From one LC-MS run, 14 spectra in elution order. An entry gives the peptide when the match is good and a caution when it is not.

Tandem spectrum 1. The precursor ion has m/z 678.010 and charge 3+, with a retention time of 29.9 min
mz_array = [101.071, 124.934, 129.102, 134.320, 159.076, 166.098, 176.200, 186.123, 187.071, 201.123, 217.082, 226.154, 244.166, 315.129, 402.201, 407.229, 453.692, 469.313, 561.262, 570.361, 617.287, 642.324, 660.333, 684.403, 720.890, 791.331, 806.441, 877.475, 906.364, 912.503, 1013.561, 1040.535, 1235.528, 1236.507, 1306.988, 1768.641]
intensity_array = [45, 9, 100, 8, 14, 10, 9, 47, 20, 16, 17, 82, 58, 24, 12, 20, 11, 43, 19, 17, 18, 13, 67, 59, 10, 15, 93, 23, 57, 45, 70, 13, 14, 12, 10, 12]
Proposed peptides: no confident match
Neutral mass: 2031.008 Da

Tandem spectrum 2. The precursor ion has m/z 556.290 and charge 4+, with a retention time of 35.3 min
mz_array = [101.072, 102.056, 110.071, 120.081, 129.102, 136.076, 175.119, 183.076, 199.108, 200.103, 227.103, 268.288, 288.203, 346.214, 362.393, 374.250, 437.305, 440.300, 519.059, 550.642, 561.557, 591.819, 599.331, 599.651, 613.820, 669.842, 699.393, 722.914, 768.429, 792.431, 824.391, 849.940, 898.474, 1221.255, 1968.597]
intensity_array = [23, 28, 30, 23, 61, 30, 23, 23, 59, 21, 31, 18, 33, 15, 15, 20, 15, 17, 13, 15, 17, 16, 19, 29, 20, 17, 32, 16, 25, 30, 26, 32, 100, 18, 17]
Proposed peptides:
  AQPEPDGEAETRPDKLAQLR at M+1	90%
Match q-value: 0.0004 | Organism: Homo sapiens | Neutral mass: 2221.131 Da (M+1 peak)
Peak labels: [(101.072, "imm. Q"), (102.056, "imm. E"), (175.119, "y1"), (183.076, "b2-NH3"), (200.103, "b2"), (288.203, "y2"), (699.393, "y12 2+"), (792.431, "y14 2+"), (849.940, "y15 2+"), (898.474, "y16 2+")]

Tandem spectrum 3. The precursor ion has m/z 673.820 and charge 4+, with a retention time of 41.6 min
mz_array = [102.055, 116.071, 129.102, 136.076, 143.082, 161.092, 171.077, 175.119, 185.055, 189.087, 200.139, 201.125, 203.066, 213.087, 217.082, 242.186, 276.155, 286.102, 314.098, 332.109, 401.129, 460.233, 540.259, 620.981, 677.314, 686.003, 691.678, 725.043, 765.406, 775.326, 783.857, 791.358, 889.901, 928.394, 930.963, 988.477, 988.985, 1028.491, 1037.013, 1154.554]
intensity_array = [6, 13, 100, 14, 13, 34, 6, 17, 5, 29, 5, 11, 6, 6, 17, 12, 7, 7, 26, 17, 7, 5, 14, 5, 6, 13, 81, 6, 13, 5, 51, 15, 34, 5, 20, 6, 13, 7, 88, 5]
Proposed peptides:
  TSDSEVPDVESREDLIKNHYMAR at M+1	90%
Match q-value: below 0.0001 | Organism: Homo sapiens | Neutral mass: 2691.251 Da (M+1 peak)
Peak labels: [(102.055, "imm. E"), (136.076, "imm. Y"), (161.092, "a2"), (171.077, "b2-H2O"), (175.119, "y1"), (185.055, "SD-H2O internal"), (189.087, "b2"), (203.066, "SD internal"), (213.087, "PD internal"), (217.082, "SE internal"), (242.186, "IK internal"), (286.102, "b3-H2O"), (314.098, "DSE-H2O internal"), (332.109, "DSE internal"), (460.233, "y7 2+"), (540.259, "y4"), (620.981, "y15 3+"), (677.314, "y5"), (691.678, "y17 3+"), (791.358, "y6"), (930.963, "y15 2+"), (988.477, "y16 2+"), (988.985, "y16 2+ isotope"), (1028.491, "y17-NH3 2+"), (1037.013, "y17 2+")]

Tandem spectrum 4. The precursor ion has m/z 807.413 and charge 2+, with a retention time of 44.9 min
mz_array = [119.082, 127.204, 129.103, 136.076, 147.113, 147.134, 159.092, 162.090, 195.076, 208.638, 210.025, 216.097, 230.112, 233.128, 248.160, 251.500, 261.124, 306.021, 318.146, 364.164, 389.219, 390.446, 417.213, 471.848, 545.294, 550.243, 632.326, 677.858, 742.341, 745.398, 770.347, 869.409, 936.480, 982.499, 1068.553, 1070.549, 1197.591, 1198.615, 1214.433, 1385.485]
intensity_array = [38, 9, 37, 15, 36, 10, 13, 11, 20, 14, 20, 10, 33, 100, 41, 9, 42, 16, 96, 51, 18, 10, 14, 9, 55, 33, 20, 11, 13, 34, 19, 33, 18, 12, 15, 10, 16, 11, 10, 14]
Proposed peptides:
  (+26.02)-AYGVESHVLSPAETK	85%
  other	15%
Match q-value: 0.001 | Organism: Homo sapiens | Neutral mass: 1612.811 Da
Peak labels: [(129.103, "y1-H2O"), (136.076, "imm. Y"), (147.113, "y1"), (233.128, "a2"), (248.160, "y2"), (261.124, "b2"), (318.146, "b3"), (389.219, "a4"), (417.213, "b4"), (545.294, "y5"), (632.326, "y6"), (745.398, "y7"), (770.347, "b7"), (869.409, "b8"), (982.499, "b9"), (1068.553, "y10"), (1197.591, "y11")]

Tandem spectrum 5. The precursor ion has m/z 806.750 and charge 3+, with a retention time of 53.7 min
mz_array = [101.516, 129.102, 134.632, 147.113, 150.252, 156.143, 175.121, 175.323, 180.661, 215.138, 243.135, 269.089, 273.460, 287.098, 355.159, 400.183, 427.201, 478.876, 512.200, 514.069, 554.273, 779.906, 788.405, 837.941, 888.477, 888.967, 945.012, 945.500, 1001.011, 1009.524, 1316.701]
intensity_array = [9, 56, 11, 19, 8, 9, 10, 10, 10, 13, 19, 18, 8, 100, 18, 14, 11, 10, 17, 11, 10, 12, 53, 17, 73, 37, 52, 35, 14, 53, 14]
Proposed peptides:
  DGNIEITVGSDMKNQIEQLGKK at M+1	90%
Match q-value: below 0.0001 | Organism: Homo sapiens | Neutral mass: 2417.228 Da (M+1 peak)
Peak labels: [(129.102, "y1-H2O"), (147.113, "y1"), (215.138, "IT internal"), (243.135, "IE internal"), (269.089, "b3-H2O"), (287.098, "b3"), (400.183, "b4"), (512.200, "b5-NH3"), (779.906, "y14-NH3 2+"), (788.405, "y14 2+"), (837.941, "y15 2+"), (888.477, "y16 2+"), (945.012, "y17 2+"), (1001.011, "y18-NH3 2+"), (1009.524, "y18 2+")]

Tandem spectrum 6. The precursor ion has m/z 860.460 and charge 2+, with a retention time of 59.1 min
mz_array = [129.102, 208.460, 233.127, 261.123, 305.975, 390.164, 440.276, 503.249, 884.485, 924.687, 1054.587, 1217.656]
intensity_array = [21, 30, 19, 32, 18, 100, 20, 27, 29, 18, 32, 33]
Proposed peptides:
  (+26.02)-YAEIYGISSAHTLLR	40%
  other	60%
Neutral mass: 1718.905 Da
Peak labels: [(233.127, "a2"), (261.123, "b2"), (390.164, "b3"), (503.249, "b4"), (884.485, "y8"), (1054.587, "y10"), (1217.656, "y11")]

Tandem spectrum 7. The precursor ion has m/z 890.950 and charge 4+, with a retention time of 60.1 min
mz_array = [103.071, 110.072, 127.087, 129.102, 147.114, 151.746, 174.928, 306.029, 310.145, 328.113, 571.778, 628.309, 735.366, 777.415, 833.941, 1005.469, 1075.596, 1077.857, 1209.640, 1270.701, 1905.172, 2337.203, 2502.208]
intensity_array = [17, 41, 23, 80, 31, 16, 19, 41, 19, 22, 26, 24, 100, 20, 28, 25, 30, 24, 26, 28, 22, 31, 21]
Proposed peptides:
  KSIPDTYAEHLIAGGLMTQEEVSEIKSSYYAK at M+2	55%
  other	45%
Neutral mass: 3559.771 Da (M+2 peak)
Peak labels: [(110.072, "imm. H"), (129.102, "y1-H2O"), (147.114, "y1"), (571.778, "b10 2+"), (628.309, "b11 2+"), (777.415, "b15 2+"), (833.941, "b16 2+"), (1005.469, "b9")]

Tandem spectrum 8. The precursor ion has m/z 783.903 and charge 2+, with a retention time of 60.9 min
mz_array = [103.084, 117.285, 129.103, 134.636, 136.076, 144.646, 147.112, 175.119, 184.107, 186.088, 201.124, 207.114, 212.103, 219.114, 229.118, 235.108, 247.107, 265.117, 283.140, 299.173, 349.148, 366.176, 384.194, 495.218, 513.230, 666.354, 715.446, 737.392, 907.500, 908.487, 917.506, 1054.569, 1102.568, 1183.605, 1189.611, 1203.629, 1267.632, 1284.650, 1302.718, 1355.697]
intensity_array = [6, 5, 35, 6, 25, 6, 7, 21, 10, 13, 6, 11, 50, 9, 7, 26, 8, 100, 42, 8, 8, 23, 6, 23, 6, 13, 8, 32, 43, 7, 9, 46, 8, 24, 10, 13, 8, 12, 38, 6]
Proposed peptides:
  (+26.02)-ANATEFGLASGVFTR	85%
  other	15%
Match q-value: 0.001 | Organism: Homo sapiens | Neutral mass: 1565.791 Da
Peak labels: [(175.119, "y1"), (184.107, "a2"), (186.088, "NA internal"), (212.103, "b2"), (283.140, "b3"), (366.176, "b4-H2O"), (495.218, "b5-H2O"), (513.230, "b5"), (666.354, "y6"), (737.392, "y7"), (907.500, "y9"), (1054.569, "y10"), (1183.605, "y11"), (1267.632, "y12-NH3"), (1284.650, "y12"), (1355.697, "y13")]

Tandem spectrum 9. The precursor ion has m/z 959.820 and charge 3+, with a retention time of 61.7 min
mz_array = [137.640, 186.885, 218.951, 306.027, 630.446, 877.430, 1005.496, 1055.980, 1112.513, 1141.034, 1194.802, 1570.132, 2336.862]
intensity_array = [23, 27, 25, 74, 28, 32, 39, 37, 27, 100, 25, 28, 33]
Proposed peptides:
  ILQQLGLDSTC(+57.02)EDSIVVKEVC(+57.02)GAVSR at M+1	55%
  other	45%
Neutral mass: 2876.438 Da (M+1 peak)
Peak labels: [(877.430, "y8"), (1005.496, "y9"), (1055.980, "y19 2+"), (1112.513, "y20 2+"), (1141.034, "y21 2+")]

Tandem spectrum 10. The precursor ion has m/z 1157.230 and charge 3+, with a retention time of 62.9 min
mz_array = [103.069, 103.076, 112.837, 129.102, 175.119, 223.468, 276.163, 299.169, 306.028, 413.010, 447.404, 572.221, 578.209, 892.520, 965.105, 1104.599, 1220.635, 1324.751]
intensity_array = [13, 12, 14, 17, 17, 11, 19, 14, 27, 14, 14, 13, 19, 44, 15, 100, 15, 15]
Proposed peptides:
  EGAEGQIVLSGDSGKATEGPFAM(+15.99)DPDSGFLLVTR at M+2	50%
  EGAEGQIVLSGDSGKATEGP(+15.99)FAMDPDSGFLLVTR at M+2	5%
  other	45%
Neutral mass: 3468.668 Da (M+2 peak)
Peak labels for the leading candidate: [(175.119, "y1"), (276.163, "y2"), (299.169, "GQI internal"), (572.221, "b6"), (892.520, "y8"), (1104.599, "y10")]

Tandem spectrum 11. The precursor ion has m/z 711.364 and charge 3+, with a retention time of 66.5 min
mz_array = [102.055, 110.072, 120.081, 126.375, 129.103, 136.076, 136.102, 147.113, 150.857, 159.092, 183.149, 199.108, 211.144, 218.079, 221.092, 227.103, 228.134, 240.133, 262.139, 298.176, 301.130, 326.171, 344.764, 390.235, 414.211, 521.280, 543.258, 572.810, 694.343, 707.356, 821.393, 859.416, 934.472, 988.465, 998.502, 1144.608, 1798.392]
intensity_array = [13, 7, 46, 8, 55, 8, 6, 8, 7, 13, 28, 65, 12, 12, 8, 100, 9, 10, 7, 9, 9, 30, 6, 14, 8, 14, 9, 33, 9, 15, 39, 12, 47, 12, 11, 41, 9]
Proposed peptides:
  (+26.02)-EAVEKEFEPLLNWMKDK	85%
  other	15%
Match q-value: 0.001 | Organism: Homo sapiens | Neutral mass: 2131.070 Da
Peak labels: [(102.055, "imm. E"), (120.081, "imm. F"), (129.103, "y1-H2O"), (147.113, "y1"), (159.092, "imm. W"), (183.149, "PL-CO internal"), (199.108, "a2"), (211.144, "PL internal"), (227.103, "b2"), (228.134, "LN internal"), (262.139, "y2"), (298.176, "a3"), (301.130, "NW internal"), (326.171, "b3"), (390.235, "y3"), (414.211, "LNW internal"), (521.280, "y4"), (543.258, "b9 2+"), (572.810, "y9 2+"), (694.343, "b6-H2O"), (707.356, "y5"), (821.393, "y6"), (859.416, "b7"), (934.472, "y7"), (988.465, "b8"), (1144.608, "y9")]

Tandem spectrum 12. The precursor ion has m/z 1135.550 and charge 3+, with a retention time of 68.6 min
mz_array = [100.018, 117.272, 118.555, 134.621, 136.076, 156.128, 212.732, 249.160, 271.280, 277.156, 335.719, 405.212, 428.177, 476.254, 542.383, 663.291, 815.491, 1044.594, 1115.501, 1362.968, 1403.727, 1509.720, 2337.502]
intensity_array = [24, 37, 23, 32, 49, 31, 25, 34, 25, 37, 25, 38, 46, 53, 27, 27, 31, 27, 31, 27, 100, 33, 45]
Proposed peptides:
  YLQAVGM(+15.99)FRDFNDPSQDPDFTQVVELDLK at M+1	45%
  YLQAVGMFRDFNDP(+15.99)SQDPDFTQVVELDLK at M+1	5%
  other	50%
Neutral mass: 3403.628 Da (M+1 peak)
Peak labels for the leading candidate: [(136.076, "imm. Y"), (249.160, "a2"), (277.156, "b2"), (405.212, "b3"), (428.177, "DPSQ internal"), (476.254, "b4"), (815.491, "y7"), (1044.594, "y9"), (1403.727, "y12"), (1509.720, "b13-CH4SO")]

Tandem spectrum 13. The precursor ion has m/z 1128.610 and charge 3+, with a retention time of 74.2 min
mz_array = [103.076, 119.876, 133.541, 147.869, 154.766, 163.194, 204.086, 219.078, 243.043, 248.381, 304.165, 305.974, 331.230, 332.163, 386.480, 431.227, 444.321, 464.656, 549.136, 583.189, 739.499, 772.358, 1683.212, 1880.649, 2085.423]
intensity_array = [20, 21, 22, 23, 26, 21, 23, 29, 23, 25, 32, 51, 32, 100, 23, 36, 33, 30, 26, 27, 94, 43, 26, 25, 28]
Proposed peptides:
  M(+15.99)ALVPGKDC(+57.02)LTPVMAVNMLTQQEVPVVILAK at M+2	50%
  M(+15.99)ALVPGKDC(+57.02)LTPVMAVN(+0.98)MLTQQEVPVVILAK at M+1	5%
  other	45%
Neutral mass: 3382.808 Da (M+2 peak)
Peak labels for the leading candidate: [(219.078, "b2"), (304.165, "a3"), (331.230, "y3"), (332.163, "b3"), (431.227, "b4"), (444.321, "y4"), (739.499, "y7")]

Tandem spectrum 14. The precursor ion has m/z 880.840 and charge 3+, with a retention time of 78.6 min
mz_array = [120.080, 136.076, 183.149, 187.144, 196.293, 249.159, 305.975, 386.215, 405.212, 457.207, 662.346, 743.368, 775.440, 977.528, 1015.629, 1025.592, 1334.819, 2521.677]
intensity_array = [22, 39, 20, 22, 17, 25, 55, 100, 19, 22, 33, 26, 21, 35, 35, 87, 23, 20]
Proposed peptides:
  TLAVERLLEPLVTQVTTLVNTNSK at M+1	60%
  other	40%
Neutral mass: 2639.498 Da (M+1 peak)
Peak labels: [(187.144, "a2"), (662.346, "y6"), (775.440, "y7"), (977.528, "y9"), (1025.592, "b9"), (1334.819, "b12")]

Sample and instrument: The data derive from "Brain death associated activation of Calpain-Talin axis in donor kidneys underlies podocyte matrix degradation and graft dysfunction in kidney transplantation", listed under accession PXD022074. organism=Homo sapiens. Experimental condition: run type: fraction series; material: kidney cortex biopsy, pooled; fraction: gel slice 08. Digestion of the proteins employed trypsin. MS instrument: Q Exactive HF.